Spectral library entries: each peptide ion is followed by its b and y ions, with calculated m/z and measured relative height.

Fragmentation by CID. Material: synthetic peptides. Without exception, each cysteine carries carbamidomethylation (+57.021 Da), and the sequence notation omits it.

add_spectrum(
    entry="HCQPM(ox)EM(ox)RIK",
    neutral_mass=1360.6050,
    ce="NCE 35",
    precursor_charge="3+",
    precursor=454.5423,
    data={612.780: (100, "y9^2"), 608.257: (64, "b9^2"), 426.155: (57, "b3"), 551.715: (43, "b8^2"), 282.170: (36, "y4^2"), 468.736: (36, "y7^2"), 262.108: (29, "b4^2"), 563.333: (29, "y4"), 298.097: (21, "b2"), 335.625: (21, "b5^2"), 400.147: (21, "b6^2"), 670.244: (21, "b5"), 692.376: (21, "y5"), 416.298: (14, "y3"), 523.208: (14, "b4"), 532.765: (14, "y8^2"), 147.113: (7, "y1"), 213.581: (7, "b3^2"), 346.692: (7, "y5^2"), 420.209: (7, "y6^2"), 473.664: (7, "b7^2"), 799.286: (7, "b6"), 936.464: (7, "y7")}
)

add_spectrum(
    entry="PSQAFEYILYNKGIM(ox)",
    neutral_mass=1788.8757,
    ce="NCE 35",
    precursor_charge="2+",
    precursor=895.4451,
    data={854.444: (100, "y7"), 741.360: (88, "y6"), 1130.591: (49, "y9"), 1049.530: (48, "b9"), 936.446: (44, "b8"), 967.528: (43, "y8"), 578.297: (34, "y5"), 823.362: (33, "b7"), 1259.634: (32, "y10"), 812.922: (30, "b14^2"), 1212.594: (24, "b10"), 1406.702: (22, "y11"), 660.299: (20, "b6"), 1624.837: (19, "b14"), 756.380: (13, "b13^2"), 531.256: (11, "b5"), 384.188: (10, "b4"), 464.254: (10, "y4"), 1477.740: (10, "y12"), 803.403: (9, "y13^2"), 1454.731: (8, "b12"), 313.151: (7, "b3"), 1326.636: (7, "b11"), 1511.753: (7, "b13"), 336.159: (3, "y3"), 739.373: (3, "y12^2"), 279.137: (2, "y2"), 727.869: (2, "b12^2"), 846.919: (2, "y14^2")}
)

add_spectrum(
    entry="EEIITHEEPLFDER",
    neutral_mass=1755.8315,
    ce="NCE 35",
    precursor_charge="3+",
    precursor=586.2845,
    data={636.796: (100, "y10^2"), 388.701: (95, "y6^2"), 566.257: (86, "y4"), 693.338: (54, "y11^2"), 776.394: (52, "y6"), 419.188: (25, "y3"), 304.162: (19, "y2"), 679.341: (14, "y5"), 749.880: (13, "y12^2"), 283.632: (10, "y4^2"), 981.452: (4, "b8"), 259.092: (3, "b2"), 491.230: (3, "b8^2"), 727.346: (3, "b12^2"), 539.756: (2, "b9^2"), 905.436: (2, "y7"), 175.119: (1, "y1"), 362.187: (1, "b6^2"), 372.177: (1, "b3"), 453.222: (1, "y7^2"), 596.298: (1, "b10^2"), 669.832: (1, "b11^2"), 723.367: (1, "b6")}
)